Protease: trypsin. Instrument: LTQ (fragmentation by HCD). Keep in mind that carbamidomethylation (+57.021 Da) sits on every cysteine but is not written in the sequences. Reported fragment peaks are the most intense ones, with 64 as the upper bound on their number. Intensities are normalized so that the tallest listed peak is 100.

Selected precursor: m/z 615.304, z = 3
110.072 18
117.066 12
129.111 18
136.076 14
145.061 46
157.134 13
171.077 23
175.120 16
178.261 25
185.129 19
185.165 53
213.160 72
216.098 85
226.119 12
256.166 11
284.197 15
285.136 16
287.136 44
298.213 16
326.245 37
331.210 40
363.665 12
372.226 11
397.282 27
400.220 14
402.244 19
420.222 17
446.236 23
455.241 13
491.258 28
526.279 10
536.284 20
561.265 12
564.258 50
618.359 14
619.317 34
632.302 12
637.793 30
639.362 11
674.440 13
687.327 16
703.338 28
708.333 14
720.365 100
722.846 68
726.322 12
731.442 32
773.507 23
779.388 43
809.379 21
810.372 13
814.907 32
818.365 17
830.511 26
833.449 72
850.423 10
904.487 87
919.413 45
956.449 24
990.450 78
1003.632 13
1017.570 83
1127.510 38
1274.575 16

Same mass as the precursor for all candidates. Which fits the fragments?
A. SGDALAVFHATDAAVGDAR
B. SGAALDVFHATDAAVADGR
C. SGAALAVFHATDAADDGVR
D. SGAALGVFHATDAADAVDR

C = SGAALAVFHATDAADDGVR.

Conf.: near certain
Marked peaks:
110.072  immonium H
117.066  a2
145.061  b2
157.134  int(AL-CO)
175.120  y1
185.129  int(AL)
216.098  b3
256.166  int(AAL)
284.197  int(LAV)
285.136  int(FH)
287.136  b4
331.210  y3
372.226  a5
400.220  b5
446.236  y4
455.241  int(AVFH)
561.265  y5
564.258  y11²⁺
632.302  y6
637.793  y12²⁺
687.327  y13²⁺
703.338  y7
722.846  y14²⁺
779.388  y15²⁺
814.907  y16²⁺
818.365  y8
850.423  y17²⁺
919.413  y9
990.450  y10
1127.510  y11
1274.575  y12